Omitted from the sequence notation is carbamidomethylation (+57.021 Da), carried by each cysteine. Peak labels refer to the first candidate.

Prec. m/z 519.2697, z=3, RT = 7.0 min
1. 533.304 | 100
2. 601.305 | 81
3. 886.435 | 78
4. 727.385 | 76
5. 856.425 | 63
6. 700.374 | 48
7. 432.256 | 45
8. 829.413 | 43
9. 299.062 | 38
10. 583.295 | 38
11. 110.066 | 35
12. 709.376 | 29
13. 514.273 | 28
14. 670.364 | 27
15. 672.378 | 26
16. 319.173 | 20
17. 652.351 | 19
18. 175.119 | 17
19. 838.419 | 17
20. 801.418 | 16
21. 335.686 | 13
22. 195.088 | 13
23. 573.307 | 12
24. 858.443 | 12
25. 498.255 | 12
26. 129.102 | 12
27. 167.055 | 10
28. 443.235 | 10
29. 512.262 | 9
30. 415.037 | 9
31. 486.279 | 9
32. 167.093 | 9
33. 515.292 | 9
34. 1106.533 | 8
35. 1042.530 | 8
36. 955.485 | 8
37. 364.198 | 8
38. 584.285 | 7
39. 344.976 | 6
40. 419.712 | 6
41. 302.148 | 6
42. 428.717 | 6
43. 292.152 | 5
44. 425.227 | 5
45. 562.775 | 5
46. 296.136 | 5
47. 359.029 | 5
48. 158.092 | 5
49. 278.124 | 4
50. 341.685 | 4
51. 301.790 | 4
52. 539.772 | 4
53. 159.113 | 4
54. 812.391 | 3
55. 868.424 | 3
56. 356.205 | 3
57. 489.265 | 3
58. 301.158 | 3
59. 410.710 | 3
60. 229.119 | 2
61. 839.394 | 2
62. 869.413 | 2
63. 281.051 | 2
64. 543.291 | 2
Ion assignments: 158.09 is y_1-NH3, 167.09 is int. GH-CO, 175.12 is y_1, 195.09 is int. GH, 229.12 is int. VE, 278.12 is int. GHT-H2O, 292.15 is b_7-H2O++, 296.14 is int. GHT, 301.16 is b_7++, 302.15 is y_3-NH3, 319.17 is y_3, 335.69 is y_6++, 341.69 is b_8-H2O++, 356.21 is b_4, 364.20 is y_7++, 419.71 is y_8-H2O++, 425.23 is b_5-H2O, 428.72 is y_8++, 432.26 is y_4, 443.24 is b_5, 486.28 is a_6, 514.27 is b_6, 515.29 is y_5-H2O, 533.30 is y_5, 562.78 is b_12++, 573.31 is a_7, 583.30 is b_7-H2O, 584.29 is b_7-NH3, 601.31 is b_7, 652.35 is y_6-H2O, 670.36 is y_6, 672.38 is a_8, 700.37 is b_8, 709.38 is y_7-H2O, 727.39 is y_7, 801.42 is a_9, 812.39 is b_9-NH3, 829.41 is b_9, 838.42 is y_8-H2O, 839.39 is y_8-NH3, 856.43 is y_8, 858.44 is a_10, 868.42 is b_10-H2O, 869.41 is b_10-NH3, 886.44 is b_10, 1042.53 is y_10, 1106.53 is b_12-H2O
Sequence: RAGASASVEGHTLGSR
Confidence: high
PTMs: none | Calculated monoisotopic mass: 1554.7863 Da | Error: +0.6 ppm | Intensity explained: 85% | Bond coverage: 11 of 15 | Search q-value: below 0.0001 | Species: Sordaria macrospora | Residues whose order the peaks leave open: R1-A4, G14-S15

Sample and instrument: The sample was sourced from Sordaria macrospora. The sample: strain: R19027 (wild type); genotype: wild type; genome: PRJNA391581; material: mycelium; time: 7 days; medium: BMM liquid medium; method: trypsin digestion, pH 8. Proteolysis was carried out with trypsin.